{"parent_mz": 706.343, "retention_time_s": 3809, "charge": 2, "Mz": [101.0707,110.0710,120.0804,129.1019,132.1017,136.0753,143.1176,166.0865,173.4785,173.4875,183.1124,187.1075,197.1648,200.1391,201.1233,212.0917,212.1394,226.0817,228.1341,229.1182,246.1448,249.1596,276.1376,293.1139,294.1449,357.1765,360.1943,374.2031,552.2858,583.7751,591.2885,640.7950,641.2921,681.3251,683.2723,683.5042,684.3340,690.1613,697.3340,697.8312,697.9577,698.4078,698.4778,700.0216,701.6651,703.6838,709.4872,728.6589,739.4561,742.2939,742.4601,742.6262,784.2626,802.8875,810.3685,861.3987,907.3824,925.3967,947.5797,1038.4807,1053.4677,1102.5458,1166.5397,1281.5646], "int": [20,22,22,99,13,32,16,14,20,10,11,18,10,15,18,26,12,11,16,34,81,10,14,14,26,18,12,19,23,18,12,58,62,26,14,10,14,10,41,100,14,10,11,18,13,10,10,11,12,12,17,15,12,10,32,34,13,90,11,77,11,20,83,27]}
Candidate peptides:
  KM[Oxidation]LYEEDLQNL 0.99
Calculated monoisotopic mass: 1410.6701 Da | Intensity explained: 60% | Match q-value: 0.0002 | Protein match: Zinc fingers and homeoboxes protein 3 (ZHX3, Q9H4I2) | Protein's organism: Homo sapiens | Residues whose order the peaks leave open: K1-M2, L3-Y4
Peak annotations: 101.0707 = immonium Q, 132.1017 = y1, 136.0753 = immonium Y, 212.1394 = b2-CH4SO, 228.1341 = y2-H2O, 229.1182 = y2-NH3, 246.1448 = y2, 276.1376 = b2, 293.1139 = internal YE, 357.1765 = y3-NH3, 374.2031 = y3, 552.2858 = b4, 583.7751 = b9++, 640.7950 = b10++, 641.2921 = b10++ 13C, 681.3251 = b5, 697.3340 = precursor-H2O++, 697.8312 = precursor-NH3++, 810.3685 = b6, 861.3987 = b7-CH4SO, 907.3824 = b7-H2O, 925.3967 = b7, 1038.4807 = b8, 1102.5458 = b9-CH4SO, 1166.5397 = b9

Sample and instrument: The sample material stems from Homo sapiens. Conditions of this sample: run type: fraction series; strain: SK-N-MC expressing HLA-A*02:01; material: cells; health: Ewing sarcoma; treatment: interferon gamma; dose: 100 IU/mL; time: 24 h; extract: HLA class I peptides (bb7.2 immunoprecipitation); fraction: 3. The experiment did not involve protease digestion of the sample. Run on Orbitrap Fusion, fragmented with HCD.